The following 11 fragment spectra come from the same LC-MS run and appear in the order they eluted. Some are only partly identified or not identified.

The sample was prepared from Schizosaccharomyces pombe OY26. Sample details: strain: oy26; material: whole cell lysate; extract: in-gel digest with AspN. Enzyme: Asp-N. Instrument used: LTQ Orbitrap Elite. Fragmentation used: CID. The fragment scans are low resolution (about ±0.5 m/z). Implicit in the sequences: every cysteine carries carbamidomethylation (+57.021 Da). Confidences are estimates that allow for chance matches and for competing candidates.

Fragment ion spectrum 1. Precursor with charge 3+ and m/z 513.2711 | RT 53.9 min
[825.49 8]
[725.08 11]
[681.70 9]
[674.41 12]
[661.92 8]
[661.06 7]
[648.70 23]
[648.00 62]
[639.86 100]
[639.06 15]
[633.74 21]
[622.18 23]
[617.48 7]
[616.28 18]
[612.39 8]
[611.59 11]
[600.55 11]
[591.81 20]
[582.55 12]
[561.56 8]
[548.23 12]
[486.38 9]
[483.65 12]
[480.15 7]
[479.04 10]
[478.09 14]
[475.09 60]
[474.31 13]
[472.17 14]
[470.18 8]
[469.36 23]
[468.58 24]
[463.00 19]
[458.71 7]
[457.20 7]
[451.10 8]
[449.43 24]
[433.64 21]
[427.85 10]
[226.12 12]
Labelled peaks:
y7: 825.49
y8²⁺: 463.00
y11²⁺: 648.00
y12³⁺: 475.09
b4: 486.38
b11²⁺: 681.70
b12²⁺: 725.08
b2-H2O: 226.12
Peptide matches:
1. DKLEKVGWKNYSA: high, 99%
Molecular formula: C70H108N18O21 | Matched intensity: 27% | Protein match: Phosphoribosylaminoimidazole carboxylase (ade6, P15567) | Order not shown by the fragments: L3-E4, G7-Y11

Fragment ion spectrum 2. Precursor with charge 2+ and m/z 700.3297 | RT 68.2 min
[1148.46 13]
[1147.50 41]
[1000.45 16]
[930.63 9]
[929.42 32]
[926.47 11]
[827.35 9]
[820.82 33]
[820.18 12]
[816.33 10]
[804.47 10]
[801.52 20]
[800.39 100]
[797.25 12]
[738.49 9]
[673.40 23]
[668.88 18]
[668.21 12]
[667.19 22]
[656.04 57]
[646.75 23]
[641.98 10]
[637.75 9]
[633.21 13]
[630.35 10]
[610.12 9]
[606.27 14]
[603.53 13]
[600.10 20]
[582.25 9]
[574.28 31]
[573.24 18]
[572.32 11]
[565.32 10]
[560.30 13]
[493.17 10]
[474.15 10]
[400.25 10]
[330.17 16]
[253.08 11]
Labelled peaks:
y2: 253.08
y3: 400.25
y5: 600.10
y8: 827.35
y9: 926.47
b4: 474.15
b5: 573.24
b6: 630.35
b8: 800.39
b9: 929.42
b10: 1000.45
b11: 1147.50
b11²⁺: 574.28
b12²⁺: 656.04
y5-H2O: 582.25
b8 13C: 801.52
b11 13C: 1148.46
Peptide matches:
1. DTTRVGAVEAM[Oxidation]YA: high, 99%
Molecular formula: C58H94N16O22S | Matched intensity: 57% | Protein match: Large ribosomal subunit protein eL20A (rpl2001, P0CT68) | Order not shown by the fragments: D1-R4, A7-V8

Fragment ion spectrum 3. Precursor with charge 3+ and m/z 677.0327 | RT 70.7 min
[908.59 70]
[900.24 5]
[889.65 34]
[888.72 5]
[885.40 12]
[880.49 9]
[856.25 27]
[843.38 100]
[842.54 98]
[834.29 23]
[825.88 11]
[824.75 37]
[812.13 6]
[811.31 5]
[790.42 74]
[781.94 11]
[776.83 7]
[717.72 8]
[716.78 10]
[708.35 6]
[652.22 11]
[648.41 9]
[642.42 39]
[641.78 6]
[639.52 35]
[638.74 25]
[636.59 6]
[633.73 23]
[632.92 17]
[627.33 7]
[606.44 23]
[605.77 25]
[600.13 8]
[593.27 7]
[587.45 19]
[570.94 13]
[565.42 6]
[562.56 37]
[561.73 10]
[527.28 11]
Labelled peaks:
y14²⁺: 842.54
b14²⁺: 824.75
Peptide matches:
1. DVMPGVRKVLRHMKEFS: fairly high, 90%
Molecular formula: C89H149N27O23S2 | Matched intensity: 15% | Protein match: Glucose-6-phosphate isomerase (pgi1, P78917) | Order not shown by the fragments: D1-M3, P4-K14, E15-S17

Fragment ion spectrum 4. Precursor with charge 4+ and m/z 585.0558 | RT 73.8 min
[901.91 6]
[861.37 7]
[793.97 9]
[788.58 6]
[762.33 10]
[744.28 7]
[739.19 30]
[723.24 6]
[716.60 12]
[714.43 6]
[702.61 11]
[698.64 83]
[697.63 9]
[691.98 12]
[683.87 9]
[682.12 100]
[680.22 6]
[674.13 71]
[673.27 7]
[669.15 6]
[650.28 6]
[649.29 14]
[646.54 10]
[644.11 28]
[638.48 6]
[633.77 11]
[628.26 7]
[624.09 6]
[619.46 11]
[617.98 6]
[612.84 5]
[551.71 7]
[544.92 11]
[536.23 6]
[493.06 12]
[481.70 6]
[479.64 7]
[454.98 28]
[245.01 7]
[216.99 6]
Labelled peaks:
y11²⁺: 633.77
y12²⁺: 682.12
y12³⁺: 454.98
y13²⁺: 739.19
y13³⁺: 493.06
y14²⁺: 788.58
y17³⁺: 644.11
y18³⁺: 698.64
b2: 245.01
b4: 536.23
b5: 649.29
b6: 762.33
b7: 861.37
b6-H2O: 744.28
a2: 216.99
Peptide matches:
1. DEYKIIVNPINSESAM[Oxidation]KKIE: fairly high, 90%
Molecular formula: C102H169N25O35S | Matched intensity: 58% | Order not shown by the fragments: D1-E2, I10-E20

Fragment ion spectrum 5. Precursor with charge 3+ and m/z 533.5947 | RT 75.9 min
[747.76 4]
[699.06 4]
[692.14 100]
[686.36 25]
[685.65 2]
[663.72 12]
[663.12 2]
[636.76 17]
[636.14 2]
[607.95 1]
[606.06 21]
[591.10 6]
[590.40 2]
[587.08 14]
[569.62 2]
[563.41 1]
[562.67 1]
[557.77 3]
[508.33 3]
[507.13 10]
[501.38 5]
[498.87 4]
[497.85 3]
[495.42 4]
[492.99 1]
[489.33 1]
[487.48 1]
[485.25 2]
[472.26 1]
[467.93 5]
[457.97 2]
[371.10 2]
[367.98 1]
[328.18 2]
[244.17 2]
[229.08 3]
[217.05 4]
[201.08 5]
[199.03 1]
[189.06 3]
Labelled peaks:
y8²⁺: 467.93
y10²⁺: 606.06
y11²⁺: 663.72
y12²⁺: 692.14
y13³⁺: 495.42
b2: 217.05
a2: 189.06
Peptide matches:
1. DTGDFESIAKYKPQ: fairly high, 90%
Molecular formula: C71H107N17O25 | Matched intensity: 52% | Protein match: Transaldolase (tal1, O42700) | Order not shown by the fragments: F5-E6, S7-Q14

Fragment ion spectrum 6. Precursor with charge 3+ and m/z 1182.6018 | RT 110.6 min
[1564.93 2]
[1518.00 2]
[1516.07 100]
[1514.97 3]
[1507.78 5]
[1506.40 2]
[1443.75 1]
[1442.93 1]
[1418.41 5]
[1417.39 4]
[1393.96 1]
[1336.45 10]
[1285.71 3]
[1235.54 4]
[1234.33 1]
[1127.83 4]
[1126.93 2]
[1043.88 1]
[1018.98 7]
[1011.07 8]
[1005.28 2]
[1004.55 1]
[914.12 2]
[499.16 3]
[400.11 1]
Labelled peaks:
y16: 1564.93
y20²⁺: 1018.98
y27²⁺: 1417.39
y29-H2O²⁺: 1506.40
b5-H2O: 499.16
Peptide matches:
1. DSNTVPVYTTNTGCPIFNPMAAARVGKGGPVLLQ: low, 60%

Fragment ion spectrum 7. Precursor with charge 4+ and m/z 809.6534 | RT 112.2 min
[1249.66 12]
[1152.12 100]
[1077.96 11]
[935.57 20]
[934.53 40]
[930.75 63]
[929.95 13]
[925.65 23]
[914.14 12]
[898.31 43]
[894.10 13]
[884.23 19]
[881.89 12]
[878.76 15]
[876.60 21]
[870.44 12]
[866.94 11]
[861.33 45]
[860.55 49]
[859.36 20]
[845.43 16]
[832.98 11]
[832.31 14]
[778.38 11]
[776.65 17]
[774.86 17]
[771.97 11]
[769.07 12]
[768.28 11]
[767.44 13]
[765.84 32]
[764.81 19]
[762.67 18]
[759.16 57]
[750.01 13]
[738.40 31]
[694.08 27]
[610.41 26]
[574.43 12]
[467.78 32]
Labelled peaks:
y5: 610.41
y6: 738.40
y8: 934.53
y8²⁺: 467.78
y14²⁺: 759.16
y15²⁺: 832.31
y16²⁺: 925.65
b12²⁺: 694.08
b14²⁺: 860.55
b22²⁺: 1249.66
b24³⁺: 930.75
y14-H2O²⁺: 750.01
y8 13C: 935.57
Peptide matches:
1. DKYHITGFPTLIWFPPDGSEPVQYSNAR: fairly high, 90%
Molecular formula: C151H215N37O43 | Matched intensity: 43% | Protein match: Protein disulfide-isomerase C17H9.14c (SPAC17H9.14c, O13811) | Order not shown by the fragments: D1-I12, P15-E20, P21-V22, S25-R28

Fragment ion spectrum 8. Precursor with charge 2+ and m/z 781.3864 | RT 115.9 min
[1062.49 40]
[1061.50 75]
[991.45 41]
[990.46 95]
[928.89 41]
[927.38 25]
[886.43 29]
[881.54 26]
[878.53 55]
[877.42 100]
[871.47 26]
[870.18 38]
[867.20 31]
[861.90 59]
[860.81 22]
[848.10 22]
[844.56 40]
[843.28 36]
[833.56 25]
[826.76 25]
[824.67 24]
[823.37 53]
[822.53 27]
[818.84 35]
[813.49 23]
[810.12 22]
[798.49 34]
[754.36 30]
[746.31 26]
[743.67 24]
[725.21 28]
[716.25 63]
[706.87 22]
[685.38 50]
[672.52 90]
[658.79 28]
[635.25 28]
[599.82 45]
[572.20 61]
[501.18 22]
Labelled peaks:
y5: 635.25
y7: 877.42
y8: 990.46
y9: 1061.50
y10²⁺: 599.82
b4: 501.18
b5: 572.20
b6: 685.38
b7: 798.49
b8: 927.38
y6-H2O: 746.31
y7 13C: 878.53
y8 13C: 991.45
y9 13C: 1062.49
Peptide matches:
1. DFTHAILERMESL: high, 99%
Molecular formula: C68H108N18O22S | Matched intensity: 44% | Protein match: Isocitrate dehydrogenase [NAD] subunit 1, mitochondrial (idh1, O13696) | Order not shown by the fragments: D1-T3, R9-L13

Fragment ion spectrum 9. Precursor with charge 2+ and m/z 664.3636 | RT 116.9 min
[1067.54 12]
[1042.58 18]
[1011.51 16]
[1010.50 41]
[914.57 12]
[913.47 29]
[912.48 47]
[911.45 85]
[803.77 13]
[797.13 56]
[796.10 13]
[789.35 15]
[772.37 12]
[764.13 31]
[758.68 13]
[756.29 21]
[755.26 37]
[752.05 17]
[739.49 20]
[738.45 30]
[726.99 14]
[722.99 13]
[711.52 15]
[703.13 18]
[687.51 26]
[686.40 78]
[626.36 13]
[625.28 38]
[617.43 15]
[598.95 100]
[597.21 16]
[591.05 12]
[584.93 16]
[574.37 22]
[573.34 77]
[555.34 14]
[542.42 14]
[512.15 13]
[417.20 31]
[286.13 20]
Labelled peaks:
y4: 417.20
y5: 573.34
y6: 686.40
y8: 913.47
y9: 1042.58
b3: 286.13
b7: 755.26
b8: 911.45
b9: 1010.50
b10: 1067.54
b11²⁺: 598.95
y5-H2O: 555.34
b5-NH3: 512.15
b6-NH3: 625.28
y5 13C: 574.37
b6-NH3 13C: 626.36
y6 13C: 687.51
b7 13C: 756.29
b8 13C: 912.48
y8 13C: 914.57
b9 13C: 1011.51
Peptide matches:
1. DGIENILRVGEL: high, 99%
Molecular formula: C57H98N16O20 | Matched intensity: 68% | Protein match: Importin subunit alpha-1 (cut15, O14063) | Order not shown by the fragments: D1-I3, N5-I6

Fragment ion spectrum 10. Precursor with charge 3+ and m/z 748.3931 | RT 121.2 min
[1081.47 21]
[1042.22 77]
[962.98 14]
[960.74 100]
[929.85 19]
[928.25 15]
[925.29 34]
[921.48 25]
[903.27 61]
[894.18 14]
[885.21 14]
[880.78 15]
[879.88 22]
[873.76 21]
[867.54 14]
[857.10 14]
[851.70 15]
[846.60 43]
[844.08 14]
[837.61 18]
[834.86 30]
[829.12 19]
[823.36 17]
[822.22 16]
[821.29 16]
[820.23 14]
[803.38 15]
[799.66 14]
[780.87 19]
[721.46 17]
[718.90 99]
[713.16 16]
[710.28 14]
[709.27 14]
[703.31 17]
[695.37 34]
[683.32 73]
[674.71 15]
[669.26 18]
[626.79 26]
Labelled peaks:
y12²⁺: 669.26
b14²⁺: 846.60
b15²⁺: 903.27
b16²⁺: 960.74
b17²⁺: 1042.22
b17³⁺: 695.37
b18³⁺: 718.90
Peptide matches:
1. DLYKTVWEISQKTVIDYAA: fairly high, 90%
Molecular formula: C104H159N23O32 | Matched intensity: 40% | Protein match: Ribonucleoside-diphosphate reductase large chain (cdc22, P36602) | Order not shown by the fragments: D1-W7, E8-V14

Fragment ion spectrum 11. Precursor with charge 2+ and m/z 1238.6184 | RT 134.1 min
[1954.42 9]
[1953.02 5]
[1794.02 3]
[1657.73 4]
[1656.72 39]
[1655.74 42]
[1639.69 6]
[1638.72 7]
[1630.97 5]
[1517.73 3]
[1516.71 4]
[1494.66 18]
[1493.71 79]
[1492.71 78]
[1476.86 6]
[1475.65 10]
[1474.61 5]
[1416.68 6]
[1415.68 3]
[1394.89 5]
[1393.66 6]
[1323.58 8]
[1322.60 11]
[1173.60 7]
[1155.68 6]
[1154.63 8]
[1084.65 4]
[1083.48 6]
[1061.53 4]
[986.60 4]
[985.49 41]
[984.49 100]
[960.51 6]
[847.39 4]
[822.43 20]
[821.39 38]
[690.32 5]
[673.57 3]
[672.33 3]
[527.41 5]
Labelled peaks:
y7: 821.39
y8: 984.49
y9: 1083.48
y10: 1154.63
y12: 1415.68
y13: 1516.71
b8: 847.39
b9: 960.51
b10: 1061.53
b12: 1322.60
b13: 1393.66
b14: 1492.71
b15: 1655.74
b18: 1953.02
b14-H2O: 1474.61
b14-NH3: 1475.65
b15-NH3: 1638.72
y7 13C: 822.43
y8 13C: 985.49
y9 13C: 1084.65
y10 13C: 1155.68
b12 13C: 1323.58
b14 13C: 1493.71
y13 13C: 1517.73
b15-NH3 13C: 1639.69
b15 13C: 1656.72
Peptide matches:
1. DEPSAALYLTNFAVYPTVTQYL: fairly high, 90%
Molecular formula: C116H170N24O36 | Matched intensity: 87% | Protein match: Uncharacterized protein C553.10 (SPCC553.10, O74947) | Order not shown by the fragments: D1-Y8, N11-F12, P16-V18, T19-L22